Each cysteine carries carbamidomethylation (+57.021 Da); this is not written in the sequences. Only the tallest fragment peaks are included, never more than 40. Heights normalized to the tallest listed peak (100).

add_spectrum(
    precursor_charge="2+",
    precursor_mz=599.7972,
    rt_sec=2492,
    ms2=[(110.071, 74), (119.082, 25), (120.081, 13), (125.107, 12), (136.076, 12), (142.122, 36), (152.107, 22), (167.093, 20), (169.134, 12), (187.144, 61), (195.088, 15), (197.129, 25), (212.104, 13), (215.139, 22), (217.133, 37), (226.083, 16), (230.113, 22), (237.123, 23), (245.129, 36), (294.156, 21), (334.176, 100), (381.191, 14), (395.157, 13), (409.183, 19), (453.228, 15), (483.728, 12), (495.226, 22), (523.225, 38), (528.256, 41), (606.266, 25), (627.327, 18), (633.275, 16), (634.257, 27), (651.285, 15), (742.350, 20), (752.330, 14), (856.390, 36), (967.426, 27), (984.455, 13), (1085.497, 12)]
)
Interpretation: LTQNDVGHPFA (almost certain)
Mods: none
Matched intensity: 67%
Cleavages seen: 8 of 10
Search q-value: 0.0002
Taxon: Homo sapiens
Precursor neutral mass: 1197.580 Da
Specificity: one end was not made by the enzyme
Residues the ladder does not order: G7-H8, F10-A11
Marked peaks: imm. H (110.071), imm. F (120.081), internal GH-CO (167.093), a2+ (187.144), internal GH (195.088), b2-H2O+ (197.129), internal TQ-H2O (212.104), b2+ (215.139), internal PF-CO (217.133), internal TQ (230.113), y2+ (237.123), internal PF (245.129), internal VGH (294.156), y3+ (334.176), internal DVGH (409.183), y9-H2O++ (483.728), y5+ (528.256), y6+ (627.327), y7+ (742.350), y8+ (856.390), y9-NH3+ (967.426), y9+ (984.455), y10+ (1085.497)

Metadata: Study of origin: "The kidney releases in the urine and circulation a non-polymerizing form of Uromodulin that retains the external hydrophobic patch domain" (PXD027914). The material is from Homo sapiens. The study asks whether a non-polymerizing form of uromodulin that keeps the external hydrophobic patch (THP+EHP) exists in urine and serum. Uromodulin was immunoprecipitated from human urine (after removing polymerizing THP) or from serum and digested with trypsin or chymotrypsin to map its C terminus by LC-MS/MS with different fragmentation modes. Sample conditions: material: urine; method: Orbitrap Exploris 480, FAIMS 3 compensation voltages, 180 min gradient. The digest was prepared with trypsin. Tandem mass spectra were obtained by HCD.